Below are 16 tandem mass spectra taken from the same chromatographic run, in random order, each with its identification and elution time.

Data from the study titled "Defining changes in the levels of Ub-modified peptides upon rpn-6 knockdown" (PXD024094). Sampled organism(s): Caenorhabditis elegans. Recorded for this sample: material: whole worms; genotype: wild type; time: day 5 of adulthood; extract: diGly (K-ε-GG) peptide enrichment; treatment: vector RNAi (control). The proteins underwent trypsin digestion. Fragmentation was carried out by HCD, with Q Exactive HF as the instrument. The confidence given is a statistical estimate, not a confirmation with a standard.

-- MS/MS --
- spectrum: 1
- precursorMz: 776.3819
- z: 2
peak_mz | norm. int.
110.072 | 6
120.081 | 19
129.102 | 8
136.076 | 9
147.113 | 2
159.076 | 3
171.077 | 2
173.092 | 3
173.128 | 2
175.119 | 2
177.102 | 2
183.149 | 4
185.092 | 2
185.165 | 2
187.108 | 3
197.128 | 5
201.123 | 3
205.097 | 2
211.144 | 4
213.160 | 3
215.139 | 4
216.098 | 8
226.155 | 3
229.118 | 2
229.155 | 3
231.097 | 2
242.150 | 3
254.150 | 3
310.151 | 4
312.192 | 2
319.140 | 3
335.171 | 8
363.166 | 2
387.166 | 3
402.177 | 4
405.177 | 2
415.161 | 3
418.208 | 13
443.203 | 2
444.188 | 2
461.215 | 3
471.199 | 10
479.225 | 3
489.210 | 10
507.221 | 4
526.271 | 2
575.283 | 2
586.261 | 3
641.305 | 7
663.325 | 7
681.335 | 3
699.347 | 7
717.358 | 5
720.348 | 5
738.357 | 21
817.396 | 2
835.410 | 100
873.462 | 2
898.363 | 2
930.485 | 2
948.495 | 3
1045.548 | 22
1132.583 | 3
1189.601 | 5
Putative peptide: TGGFGSPLPPPSFHGP
Confidence: 0.99
Fragment matches:
110.07  imm. H
120.08  imm. F
159.08  b2
173.09  y2
177.10  int. GF-CO
183.15  int. PL-CO
185.09  int. SP
205.10  int. GF
211.14  int. PL
216.10  b3
310.15  y3
319.14  int. GGFG
335.17  a4
363.17  b4
402.18  b5-H2O
418.21  y8^2
479.23  a6
489.21  b6-H2O
507.22  b6
586.26  b7-H2O
641.31  y6
663.33  int. PPPSFH
681.34  b14-H2O^2
699.35  b8-H2O
717.36  b8
720.35  y7-H2O
738.36  y7
817.40  y8-H2O
835.41  y8
930.49  y9-H2O
948.50  y9
1045.55  y10
1132.58  y11
1189.60  y12
Retention time: 67.5 min

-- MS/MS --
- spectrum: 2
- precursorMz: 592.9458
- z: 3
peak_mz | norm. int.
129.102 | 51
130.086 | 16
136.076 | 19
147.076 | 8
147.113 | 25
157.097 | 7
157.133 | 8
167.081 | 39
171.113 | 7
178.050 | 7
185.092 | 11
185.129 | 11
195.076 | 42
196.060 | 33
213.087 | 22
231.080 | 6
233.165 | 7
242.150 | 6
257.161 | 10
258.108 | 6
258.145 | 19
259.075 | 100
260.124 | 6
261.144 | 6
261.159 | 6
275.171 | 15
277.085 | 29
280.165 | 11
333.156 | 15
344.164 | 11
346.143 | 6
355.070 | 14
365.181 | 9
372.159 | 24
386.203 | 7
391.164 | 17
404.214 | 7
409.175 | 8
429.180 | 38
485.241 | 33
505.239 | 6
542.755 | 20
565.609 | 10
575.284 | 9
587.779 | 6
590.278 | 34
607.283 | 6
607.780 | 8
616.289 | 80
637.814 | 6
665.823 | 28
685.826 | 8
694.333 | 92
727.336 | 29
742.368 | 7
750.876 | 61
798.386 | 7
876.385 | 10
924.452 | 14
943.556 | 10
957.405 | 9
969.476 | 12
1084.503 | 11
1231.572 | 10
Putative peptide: EM[+15.9949]LGVFDK[+114.0429]HGEEQK
Confidence: 0.99
Fragment matches:
129.10  y1-H2O
130.09  y1-NH3
147.11  y1
157.10  int. GV
171.11  int. LG
213.09  b2-CH4SO
257.16  y2-H2O
258.11  int. EQ
258.15  y2-NH3
259.08  b2-H2O
275.17  y2
277.09  b2
372.16  b3-H2O
386.20  y3-H2O
404.21  y3
429.18  b4-H2O
485.24  y7^2
505.24  int. FDK[+114.0429]
542.76  y8^2
590.28  y5
607.28  y9-H2O^2
607.78  y9-NH3^2
616.29  y9^2
665.82  y10^2
685.83  y11-NH3^2
694.33  y11^2
727.34  y6
742.37  y12-NH3^2
750.88  y12^2
969.48  y7
1084.50  y8
1231.57  y9
Retention time: 34.9 min

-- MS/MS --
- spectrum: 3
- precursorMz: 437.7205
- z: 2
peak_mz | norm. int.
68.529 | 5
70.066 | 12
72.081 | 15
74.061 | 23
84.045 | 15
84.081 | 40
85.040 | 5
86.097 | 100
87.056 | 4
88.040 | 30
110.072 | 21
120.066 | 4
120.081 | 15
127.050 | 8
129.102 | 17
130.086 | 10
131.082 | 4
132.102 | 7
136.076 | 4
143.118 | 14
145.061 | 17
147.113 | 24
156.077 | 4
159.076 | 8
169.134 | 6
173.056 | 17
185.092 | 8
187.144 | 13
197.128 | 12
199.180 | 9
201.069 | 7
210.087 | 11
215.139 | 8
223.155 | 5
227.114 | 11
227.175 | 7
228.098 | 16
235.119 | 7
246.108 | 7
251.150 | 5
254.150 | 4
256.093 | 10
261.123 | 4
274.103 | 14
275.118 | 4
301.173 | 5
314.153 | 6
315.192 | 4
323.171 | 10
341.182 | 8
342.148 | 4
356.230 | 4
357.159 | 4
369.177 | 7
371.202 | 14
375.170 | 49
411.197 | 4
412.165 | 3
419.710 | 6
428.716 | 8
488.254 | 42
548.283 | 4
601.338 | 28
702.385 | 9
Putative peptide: DGTLLC[+125.0477]K
Confidence: 0.98
Fragment matches:
74.06  imm. T
84.08  imm. K-NH3
86.10  imm. L/I
88.04  a1
129.10  y1-H2O
130.09  y1-NH3
131.08  int. GT-CO
145.06  a2
147.11  y1
159.08  int. GT
173.06  b2
187.14  int. TL-CO
197.13  int. TL-H2O
199.18  int. LL-CO
215.14  int. TL
227.18  int. LL
246.11  a3
256.09  b3-H2O
274.10  b3
301.17  y4^2
314.15  int. LC[+125.0477]-CO
342.15  int. LC[+125.0477]
357.16  y2-H2O
369.18  b4-H2O
371.20  y6-H2O^2
375.17  y2
428.72  precursor-H2O^2
488.25  y3
601.34  y4
702.39  y5
Retention time: 49.9 min

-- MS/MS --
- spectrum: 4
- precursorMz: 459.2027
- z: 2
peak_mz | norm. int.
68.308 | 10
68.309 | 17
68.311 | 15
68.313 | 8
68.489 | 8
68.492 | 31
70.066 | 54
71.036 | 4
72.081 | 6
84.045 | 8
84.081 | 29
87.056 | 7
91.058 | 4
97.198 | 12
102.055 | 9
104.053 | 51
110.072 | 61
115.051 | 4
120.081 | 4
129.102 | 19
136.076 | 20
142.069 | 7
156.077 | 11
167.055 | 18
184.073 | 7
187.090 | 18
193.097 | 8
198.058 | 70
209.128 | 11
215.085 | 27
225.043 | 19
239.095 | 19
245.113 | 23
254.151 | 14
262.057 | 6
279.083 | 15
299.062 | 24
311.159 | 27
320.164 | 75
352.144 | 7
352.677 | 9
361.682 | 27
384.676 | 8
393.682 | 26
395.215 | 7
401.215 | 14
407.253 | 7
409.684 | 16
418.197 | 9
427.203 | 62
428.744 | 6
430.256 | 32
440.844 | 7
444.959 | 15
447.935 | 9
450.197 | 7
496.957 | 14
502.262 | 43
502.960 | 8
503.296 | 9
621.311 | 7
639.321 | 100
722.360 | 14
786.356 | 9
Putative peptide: MM[+15.9949]HTRPE
Confidence: 0.99
Fragment matches:
70.07  imm. P
84.05  imm. E-H2O
102.06  imm. E
104.05  imm. M
110.07  imm. H
215.09  b2-CH4SO
245.11  y2
279.08  b2
311.16  y5-H2O^2
320.16  y5^2
352.14  b3-CH4SO
361.68  y6-CH4SO^2
384.68  y6-H2O^2
393.68  y6^2
395.22  int. HTR
401.22  y3
427.20  precursor-CH4SO^2
450.20  precursor-H2O^2
502.26  y4
621.31  y5-H2O
639.32  y5
722.36  y6-CH4SO
786.36  y6
Retention time: 1.2 min

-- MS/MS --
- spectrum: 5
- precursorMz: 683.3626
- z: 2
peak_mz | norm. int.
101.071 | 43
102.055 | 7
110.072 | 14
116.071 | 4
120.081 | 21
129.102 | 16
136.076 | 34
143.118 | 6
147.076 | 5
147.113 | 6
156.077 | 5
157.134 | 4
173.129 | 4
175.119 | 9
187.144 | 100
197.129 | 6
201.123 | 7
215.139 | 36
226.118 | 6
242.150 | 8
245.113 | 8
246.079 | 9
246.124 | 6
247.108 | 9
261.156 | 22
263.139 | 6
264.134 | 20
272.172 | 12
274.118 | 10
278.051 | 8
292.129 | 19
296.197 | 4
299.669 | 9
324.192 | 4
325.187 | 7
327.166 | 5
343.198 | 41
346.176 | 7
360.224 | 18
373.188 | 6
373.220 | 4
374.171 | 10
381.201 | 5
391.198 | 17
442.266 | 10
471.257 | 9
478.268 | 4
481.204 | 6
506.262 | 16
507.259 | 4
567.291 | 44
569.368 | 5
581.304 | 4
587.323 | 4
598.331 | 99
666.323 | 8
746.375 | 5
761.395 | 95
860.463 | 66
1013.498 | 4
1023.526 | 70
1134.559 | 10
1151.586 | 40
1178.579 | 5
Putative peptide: TIQYVYPQTPR
Confidence: 0.99
Fragment matches:
101.07  imm. Q
136.08  imm. Y
175.12  y1
187.14  a2
197.13  b2-H2O
215.14  b2
226.12  int. PQ
242.15  int. IQ
263.14  int. YV
264.13  int. QY-CO
272.17  y2
292.13  int. QY
299.67  y5^2
325.19  b3-H2O
327.17  int. PQT
343.20  b3
373.22  y3
381.20  y6^2
391.20  int. QYV
478.27  a4
506.26  b4
567.29  y9-H2O^2
581.30  y5-NH3
587.32  b5-H2O
598.33  y5
761.40  y6
860.46  y7
1023.53  y8
1134.56  y9-NH3
1151.59  y9
Retention time: 47.9 min

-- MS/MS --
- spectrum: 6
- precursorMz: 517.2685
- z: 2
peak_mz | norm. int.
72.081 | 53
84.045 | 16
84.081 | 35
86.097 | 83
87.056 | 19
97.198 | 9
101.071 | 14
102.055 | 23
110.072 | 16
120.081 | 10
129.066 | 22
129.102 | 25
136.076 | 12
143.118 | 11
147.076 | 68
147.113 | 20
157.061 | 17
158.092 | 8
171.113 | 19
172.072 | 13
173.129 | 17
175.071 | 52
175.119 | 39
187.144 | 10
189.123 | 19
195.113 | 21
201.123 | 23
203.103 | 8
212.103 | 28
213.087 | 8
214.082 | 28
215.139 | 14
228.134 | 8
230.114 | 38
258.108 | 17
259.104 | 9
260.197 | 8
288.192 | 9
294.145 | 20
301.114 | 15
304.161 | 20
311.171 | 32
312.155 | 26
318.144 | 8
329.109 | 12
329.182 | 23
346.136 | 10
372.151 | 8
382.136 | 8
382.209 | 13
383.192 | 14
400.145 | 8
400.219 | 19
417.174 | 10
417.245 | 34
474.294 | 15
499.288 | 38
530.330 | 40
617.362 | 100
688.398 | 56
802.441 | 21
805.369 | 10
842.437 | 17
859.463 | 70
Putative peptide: SSGNASLIER
Confidence: 0.99
Fragment matches:
84.05  imm. E-H2O
86.10  imm. L/I
87.06  imm. N
102.06  imm. E
147.08  a2
157.06  b2-H2O
158.09  y1-NH3
172.07  int. GN
173.13  int. SL-CO
175.07  b2
175.12  y1
201.12  int. SL
214.08  b3-H2O
259.10  int. SGN
304.16  y2
329.11  b4-NH3
346.14  b4
400.15  b5-NH3
400.22  y3-NH3
417.17  b5
417.25  y3
530.33  y4
617.36  y5
688.40  y6
802.44  y7
842.44  y8-NH3
859.46  y8
Retention time: 31.5 min

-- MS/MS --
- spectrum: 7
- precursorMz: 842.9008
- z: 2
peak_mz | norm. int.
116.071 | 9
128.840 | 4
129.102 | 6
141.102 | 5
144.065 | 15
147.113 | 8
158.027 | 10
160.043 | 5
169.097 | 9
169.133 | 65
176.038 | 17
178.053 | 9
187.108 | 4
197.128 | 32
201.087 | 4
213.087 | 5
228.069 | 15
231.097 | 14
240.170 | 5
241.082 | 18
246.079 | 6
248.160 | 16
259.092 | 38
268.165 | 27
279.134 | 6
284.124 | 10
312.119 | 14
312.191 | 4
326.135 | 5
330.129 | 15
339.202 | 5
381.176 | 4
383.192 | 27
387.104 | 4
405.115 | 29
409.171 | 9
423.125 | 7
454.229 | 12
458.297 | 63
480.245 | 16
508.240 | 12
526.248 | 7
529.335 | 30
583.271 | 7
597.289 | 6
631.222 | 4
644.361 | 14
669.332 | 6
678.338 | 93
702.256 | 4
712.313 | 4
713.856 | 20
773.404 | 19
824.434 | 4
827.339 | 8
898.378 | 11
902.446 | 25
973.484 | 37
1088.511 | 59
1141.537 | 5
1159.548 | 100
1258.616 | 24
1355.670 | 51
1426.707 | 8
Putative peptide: EEAPVADAEEDAPLTK
Confidence: 0.99
Fragment matches:
129.10  y1-H2O
141.10  int. AP-CO
147.11  y1
169.10  int. AP
169.13  int. PV-CO
197.13  int. PV
201.09  int. EA
231.10  a2
241.08  b2-H2O
248.16  y2
259.09  b2
268.17  int. APV
284.12  int. DAP
312.12  b3-H2O
312.19  int. PLT
330.13  b3
339.20  int. APVA
383.19  int. PVAD
409.17  b4-H2O
454.23  int. PVADA
458.30  y4
508.24  b5-H2O
526.25  b5
529.34  y5
583.27  int. PVADAE
597.29  b6
644.36  y6
669.33  y13-H2O^2
678.34  y13^2
712.31  b7
713.86  y14^2
773.40  y7
902.45  y8
973.48  y9
1088.51  y10
1141.54  y11-H2O
1159.55  y11
1258.62  y12
1355.67  y13
1426.71  y14
Retention time: 46.5 min

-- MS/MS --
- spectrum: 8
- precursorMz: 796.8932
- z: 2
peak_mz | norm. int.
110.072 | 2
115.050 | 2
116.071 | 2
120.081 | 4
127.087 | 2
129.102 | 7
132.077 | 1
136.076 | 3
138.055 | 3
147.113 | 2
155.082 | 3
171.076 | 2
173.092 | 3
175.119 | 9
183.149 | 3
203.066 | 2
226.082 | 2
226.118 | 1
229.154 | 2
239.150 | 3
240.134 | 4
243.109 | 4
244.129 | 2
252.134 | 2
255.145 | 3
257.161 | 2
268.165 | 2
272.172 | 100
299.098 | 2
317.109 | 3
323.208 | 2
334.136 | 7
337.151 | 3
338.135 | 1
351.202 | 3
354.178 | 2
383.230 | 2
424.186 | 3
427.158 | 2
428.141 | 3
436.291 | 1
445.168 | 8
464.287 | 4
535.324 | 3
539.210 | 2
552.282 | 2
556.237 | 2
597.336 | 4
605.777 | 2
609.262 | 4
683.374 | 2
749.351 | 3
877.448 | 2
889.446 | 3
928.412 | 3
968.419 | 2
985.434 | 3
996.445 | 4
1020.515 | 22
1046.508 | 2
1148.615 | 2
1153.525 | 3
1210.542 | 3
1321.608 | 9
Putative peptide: DSNQKPYYPIDPR
Confidence: 0.99
Fragment matches:
136.08  imm. Y
175.12  y1
203.07  b2
243.11  int. NQ
255.15  y2-NH3
257.16  int. QK
272.17  y2
299.10  b3-H2O
317.11  b3
424.19  int. PYY
427.16  b4-H2O
428.14  b4-NH3
445.17  b4
552.28  int. KPYY
556.24  b5-NH3
597.34  y5
749.35  int. PYYPID
996.45  b8
1020.52  y8
1148.62  y9
1321.61  b11
Retention time: 43.2 min

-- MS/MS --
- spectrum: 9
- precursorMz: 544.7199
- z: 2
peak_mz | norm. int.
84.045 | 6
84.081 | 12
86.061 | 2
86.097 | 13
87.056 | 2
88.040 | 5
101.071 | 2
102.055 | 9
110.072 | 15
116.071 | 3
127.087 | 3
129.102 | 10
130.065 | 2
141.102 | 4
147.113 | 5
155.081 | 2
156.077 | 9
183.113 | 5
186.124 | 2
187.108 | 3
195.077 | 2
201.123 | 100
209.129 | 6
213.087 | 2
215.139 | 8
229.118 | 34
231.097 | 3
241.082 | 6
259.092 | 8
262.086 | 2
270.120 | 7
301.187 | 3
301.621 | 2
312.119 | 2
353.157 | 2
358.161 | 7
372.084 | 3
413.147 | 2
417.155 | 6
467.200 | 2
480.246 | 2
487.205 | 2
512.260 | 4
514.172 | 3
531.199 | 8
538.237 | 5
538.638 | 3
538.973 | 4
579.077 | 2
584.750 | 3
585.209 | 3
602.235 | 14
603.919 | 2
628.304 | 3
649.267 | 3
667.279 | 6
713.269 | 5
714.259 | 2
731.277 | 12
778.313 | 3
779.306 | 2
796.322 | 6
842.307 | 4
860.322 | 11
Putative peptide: DLEEANM[+15.9949]NH
Confidence: 0.99
Fragment matches:
84.05  imm. E-H2O
86.10  imm. L/I
87.06  imm. N
88.04  a1
102.06  imm. E
110.07  imm. H
156.08  y1
201.12  a2
229.12  b2
231.10  int. EE-CO
241.08  int. EE-H2O
259.09  int. EE
262.09  int. NM[+15.9949]
270.12  y2
301.62  y5^2
353.16  y3-CH4SO
358.16  b3
417.16  y3
467.20  y4-CH4SO
487.21  b4
514.17  y4-NH3
531.20  y4
538.24  y5-CH4SO
585.21  y5-NH3
602.24  y5
667.28  y6-CH4SO
713.27  y6-H2O
731.28  y6
796.32  y7-CH4SO
842.31  y7-H2O
860.32  y7
Retention time: 19.1 min

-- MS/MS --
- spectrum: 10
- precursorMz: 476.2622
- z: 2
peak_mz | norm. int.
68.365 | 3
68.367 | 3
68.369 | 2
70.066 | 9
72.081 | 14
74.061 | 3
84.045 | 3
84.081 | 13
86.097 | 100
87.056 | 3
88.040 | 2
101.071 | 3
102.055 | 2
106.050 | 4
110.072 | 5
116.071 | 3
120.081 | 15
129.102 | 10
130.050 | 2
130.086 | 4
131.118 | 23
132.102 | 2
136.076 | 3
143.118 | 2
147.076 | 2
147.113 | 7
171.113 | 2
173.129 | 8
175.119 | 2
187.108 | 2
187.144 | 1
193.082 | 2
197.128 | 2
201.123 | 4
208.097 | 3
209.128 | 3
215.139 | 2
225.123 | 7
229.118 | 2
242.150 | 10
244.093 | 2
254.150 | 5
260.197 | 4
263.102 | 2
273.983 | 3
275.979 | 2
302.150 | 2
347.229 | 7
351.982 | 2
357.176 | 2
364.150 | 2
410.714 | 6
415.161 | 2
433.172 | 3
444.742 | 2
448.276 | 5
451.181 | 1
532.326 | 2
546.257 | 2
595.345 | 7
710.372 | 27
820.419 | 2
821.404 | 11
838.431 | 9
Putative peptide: LQDFTSLK
Confidence: 0.99
Fragment matches:
74.06  imm. T
84.05  imm. Q-NH3
84.08  imm. K-NH3
86.10  imm. L/I
88.04  imm. D
101.07  imm. Q
120.08  imm. F
129.10  y1-H2O
130.09  y1-NH3
147.11  y1
173.13  int. SL-CO
201.12  int. SL
225.12  b2-NH3
242.15  b2
244.09  int. QD
260.20  y2
263.10  int. DF
347.23  y3
357.18  b3
364.15  int. DFT
410.71  y7-H2O^2
448.28  y4
451.18  int. DFTS
595.35  y5
710.37  y6
820.42  y7-H2O
821.40  y7-NH3
838.43  y7
Retention time: 47.6 min

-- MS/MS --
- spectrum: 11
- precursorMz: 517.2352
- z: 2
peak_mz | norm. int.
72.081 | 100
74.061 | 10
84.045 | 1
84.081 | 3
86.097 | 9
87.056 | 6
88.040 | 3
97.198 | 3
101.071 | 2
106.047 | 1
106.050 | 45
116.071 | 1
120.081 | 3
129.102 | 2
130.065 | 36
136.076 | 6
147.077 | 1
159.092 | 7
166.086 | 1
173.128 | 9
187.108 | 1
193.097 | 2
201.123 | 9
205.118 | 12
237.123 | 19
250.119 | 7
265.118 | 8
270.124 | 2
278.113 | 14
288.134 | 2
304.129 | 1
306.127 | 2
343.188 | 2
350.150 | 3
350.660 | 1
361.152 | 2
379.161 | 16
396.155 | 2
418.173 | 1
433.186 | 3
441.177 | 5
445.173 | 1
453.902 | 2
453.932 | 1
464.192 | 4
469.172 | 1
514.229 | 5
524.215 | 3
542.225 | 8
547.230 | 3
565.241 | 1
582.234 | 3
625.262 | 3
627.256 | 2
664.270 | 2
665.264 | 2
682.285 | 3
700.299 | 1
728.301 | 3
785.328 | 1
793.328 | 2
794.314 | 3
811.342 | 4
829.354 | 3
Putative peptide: TYNYWTVS
Confidence: 0.99
Fragment matches:
72.08  imm. V
74.06  a1
87.06  imm. N
88.04  y1-H2O
106.05  y1
136.08  imm. Y
159.09  imm. W
173.13  int. TV-CO
187.11  y2-H2O
201.12  int. TV
205.12  y2
237.12  a2
250.12  int. YN-CO
265.12  b2
270.12  int. WT-H2O
278.11  int. YN
288.13  int. WT
350.15  int. YW
361.15  b3-H2O
379.16  b3
441.18  int. YNY
464.19  int. NYW
514.23  a4
524.22  b4-H2O
542.23  b4
565.24  int. NYWT
627.26  int. YNYW
728.30  b5
811.34  b6-H2O
829.35  b6
Retention time: 60.5 min

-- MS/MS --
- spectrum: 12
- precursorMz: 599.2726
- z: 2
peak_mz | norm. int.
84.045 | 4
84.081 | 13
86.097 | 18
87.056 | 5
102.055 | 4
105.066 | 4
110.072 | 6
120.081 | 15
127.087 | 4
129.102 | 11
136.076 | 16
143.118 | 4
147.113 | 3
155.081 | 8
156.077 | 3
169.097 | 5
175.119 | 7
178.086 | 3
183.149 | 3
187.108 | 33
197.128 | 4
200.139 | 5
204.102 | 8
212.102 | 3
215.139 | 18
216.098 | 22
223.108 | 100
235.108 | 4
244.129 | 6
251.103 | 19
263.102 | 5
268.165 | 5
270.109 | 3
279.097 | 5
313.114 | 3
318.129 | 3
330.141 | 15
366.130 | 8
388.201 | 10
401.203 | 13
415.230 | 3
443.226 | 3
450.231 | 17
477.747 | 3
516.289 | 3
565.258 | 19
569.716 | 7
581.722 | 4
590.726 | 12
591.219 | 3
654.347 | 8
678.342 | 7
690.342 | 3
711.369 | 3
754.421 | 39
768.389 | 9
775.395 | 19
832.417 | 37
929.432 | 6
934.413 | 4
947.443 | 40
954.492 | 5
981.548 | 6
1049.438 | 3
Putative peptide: SYDGPLDSTSR
Confidence: 0.99
Fragment matches:
86.10  imm. L/I
127.09  int. GP-CO
136.08  imm. Y
155.08  int. GP
175.12  y1
223.11  a2
251.10  b2
268.17  int. GPL
270.11  int. DGP
279.10  int. YD
366.13  b3
388.20  y7^2
450.23  y4
565.26  y5
678.34  y6
775.40  y7
832.42  y8
929.43  y9-H2O
947.44  y9
Retention time: 35.6 min

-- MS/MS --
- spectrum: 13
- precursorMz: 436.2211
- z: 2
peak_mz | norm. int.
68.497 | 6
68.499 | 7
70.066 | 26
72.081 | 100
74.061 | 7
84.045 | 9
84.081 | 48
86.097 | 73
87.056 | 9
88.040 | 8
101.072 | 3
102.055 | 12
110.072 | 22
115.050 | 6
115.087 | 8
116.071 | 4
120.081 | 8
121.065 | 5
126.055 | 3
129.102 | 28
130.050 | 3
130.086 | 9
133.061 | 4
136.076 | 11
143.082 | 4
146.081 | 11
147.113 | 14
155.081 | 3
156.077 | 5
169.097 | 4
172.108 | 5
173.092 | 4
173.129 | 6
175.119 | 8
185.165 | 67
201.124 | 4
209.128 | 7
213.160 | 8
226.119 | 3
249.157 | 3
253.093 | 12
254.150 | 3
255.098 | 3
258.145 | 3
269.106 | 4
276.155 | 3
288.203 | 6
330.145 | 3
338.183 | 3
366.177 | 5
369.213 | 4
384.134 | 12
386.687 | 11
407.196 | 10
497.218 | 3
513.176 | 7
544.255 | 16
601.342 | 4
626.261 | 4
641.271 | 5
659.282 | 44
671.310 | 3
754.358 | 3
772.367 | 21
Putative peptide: VIDHMEK
Confidence: 0.99
Fragment matches:
72.08  imm. V
84.05  imm. E-H2O
84.08  imm. K-NH3
86.10  imm. L/I
88.04  imm. D
102.06  imm. E
110.07  imm. H
129.10  y1-H2O
130.09  y1-NH3
147.11  y1
185.17  a2
213.16  b2
253.09  int. DH
258.15  y2-H2O
269.11  int. HM
276.16  y2
330.15  y5^2
366.18  int. IDH
384.13  int. DHM
386.69  y6^2
407.20  y3
497.22  int. IDHM
513.18  int. DHME
544.26  y4
641.27  y5-H2O
659.28  y5
754.36  y6-H2O
772.37  y6
Retention time: 13.9 min

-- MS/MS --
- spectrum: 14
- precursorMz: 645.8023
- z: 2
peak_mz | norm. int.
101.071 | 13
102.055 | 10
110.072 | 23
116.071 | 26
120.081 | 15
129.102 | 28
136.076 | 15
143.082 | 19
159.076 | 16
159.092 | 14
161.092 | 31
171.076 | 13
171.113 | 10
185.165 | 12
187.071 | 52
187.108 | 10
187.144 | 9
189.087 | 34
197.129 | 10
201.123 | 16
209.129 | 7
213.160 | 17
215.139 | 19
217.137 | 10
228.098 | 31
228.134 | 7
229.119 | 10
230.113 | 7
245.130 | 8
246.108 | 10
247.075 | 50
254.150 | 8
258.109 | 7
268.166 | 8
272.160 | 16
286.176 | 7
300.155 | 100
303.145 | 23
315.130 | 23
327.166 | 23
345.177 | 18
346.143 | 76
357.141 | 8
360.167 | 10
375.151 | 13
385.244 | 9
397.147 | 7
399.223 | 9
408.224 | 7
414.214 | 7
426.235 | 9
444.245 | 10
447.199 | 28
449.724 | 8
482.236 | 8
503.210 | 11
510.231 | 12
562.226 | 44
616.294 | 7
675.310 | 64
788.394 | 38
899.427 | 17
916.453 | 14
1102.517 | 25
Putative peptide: STGEQIIDSGHF
Confidence: 0.99
Fragment matches:
101.07  imm. Q
102.06  imm. E
110.07  imm. H
120.08  imm. F
161.09  a2
171.08  b2-H2O
189.09  b2
228.10  b3-H2O
246.11  b3
303.15  y2
315.13  int. GEQ
357.14  b4-H2O
360.17  y3
375.15  b4
397.15  int. DSGH
447.20  y4
449.72  y8-H2O^2
503.21  b5
562.23  y5
616.29  b6
675.31  y6
788.39  y7
899.43  y8-NH3
916.45  y8
1102.52  y10
Retention time: 53.4 min

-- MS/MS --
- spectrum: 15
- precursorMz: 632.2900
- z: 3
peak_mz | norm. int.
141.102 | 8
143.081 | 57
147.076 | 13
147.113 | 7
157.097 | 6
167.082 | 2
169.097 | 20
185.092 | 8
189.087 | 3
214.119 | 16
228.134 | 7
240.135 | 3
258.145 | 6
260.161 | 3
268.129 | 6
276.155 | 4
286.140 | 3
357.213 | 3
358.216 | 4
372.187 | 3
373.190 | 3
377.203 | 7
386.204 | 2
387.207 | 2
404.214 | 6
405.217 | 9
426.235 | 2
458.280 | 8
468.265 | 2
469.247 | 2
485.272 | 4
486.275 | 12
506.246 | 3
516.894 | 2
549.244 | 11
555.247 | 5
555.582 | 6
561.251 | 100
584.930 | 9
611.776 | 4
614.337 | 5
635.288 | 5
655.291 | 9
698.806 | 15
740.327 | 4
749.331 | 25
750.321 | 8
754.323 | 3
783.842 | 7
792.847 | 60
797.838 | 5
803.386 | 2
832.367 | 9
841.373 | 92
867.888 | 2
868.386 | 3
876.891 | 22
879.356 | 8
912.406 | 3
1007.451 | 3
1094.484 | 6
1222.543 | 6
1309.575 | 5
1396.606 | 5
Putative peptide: AAAPSTSSGASKEDEETEK
Confidence: 0.99
Fragment matches:
141.10  int. AP-CO
143.08  b2
147.11  y1
157.10  int. PS-CO
167.08  int. PS-H2O
169.10  int. AP
185.09  int. PS
189.09  int. ST
214.12  b3
240.14  int. AAP
258.15  y2-H2O
268.13  int. PST-H2O
276.16  y2
286.14  int. PST
377.20  y3
506.25  y4
561.25  y16^3
584.93  y17^3
611.78  y11^2
635.29  y5
655.29  y12^2
698.81  y13^2
740.33  y14-H2O^2
749.33  y14^2
750.32  y6
783.84  y15-H2O^2
792.85  y15^2
832.37  y16-H2O^2
841.37  y16^2
867.89  y17-H2O^2
868.39  y17-NH3^2
876.89  y17^2
879.36  y7
912.41  y18^2
1007.45  y8
1094.48  y9
1222.54  y11
1309.58  y12
1396.61  y13
Retention time: 18.8 min

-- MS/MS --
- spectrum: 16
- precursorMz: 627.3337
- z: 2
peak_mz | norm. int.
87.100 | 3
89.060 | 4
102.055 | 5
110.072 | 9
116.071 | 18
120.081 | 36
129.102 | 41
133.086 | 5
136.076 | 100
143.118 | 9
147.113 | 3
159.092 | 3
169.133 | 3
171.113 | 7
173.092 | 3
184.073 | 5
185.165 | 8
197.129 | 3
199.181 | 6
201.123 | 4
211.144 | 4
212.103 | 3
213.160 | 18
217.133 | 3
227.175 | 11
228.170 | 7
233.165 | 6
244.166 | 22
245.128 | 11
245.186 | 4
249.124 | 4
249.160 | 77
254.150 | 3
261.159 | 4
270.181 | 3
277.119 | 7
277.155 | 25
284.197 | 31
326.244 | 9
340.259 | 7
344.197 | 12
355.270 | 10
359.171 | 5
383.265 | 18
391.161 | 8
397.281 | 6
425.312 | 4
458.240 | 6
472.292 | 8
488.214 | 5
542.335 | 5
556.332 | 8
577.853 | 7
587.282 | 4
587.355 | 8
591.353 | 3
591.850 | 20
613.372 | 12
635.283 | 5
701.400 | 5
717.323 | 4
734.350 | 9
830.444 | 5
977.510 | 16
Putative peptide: YLFENPFVKP
Confidence: 0.99
Fragment matches:
102.06  imm. E
116.07  y1
120.08  imm. F
136.08  imm. Y
212.10  int. NP
217.13  int. PF-CO
228.17  int. VK
233.17  int. LF-CO
244.17  y2
245.13  int. PF
249.12  int. FE-CO
249.16  a2
261.16  int. LF
277.12  int. FE
277.16  b2
344.20  int. PFV
359.17  int. NPF
391.16  int. FEN
458.24  int. NPFV
472.29  y4-H2O
488.21  int. FENP
587.36  y5
701.40  y6
830.44  y7
977.51  y8
Retention time: 78.1 min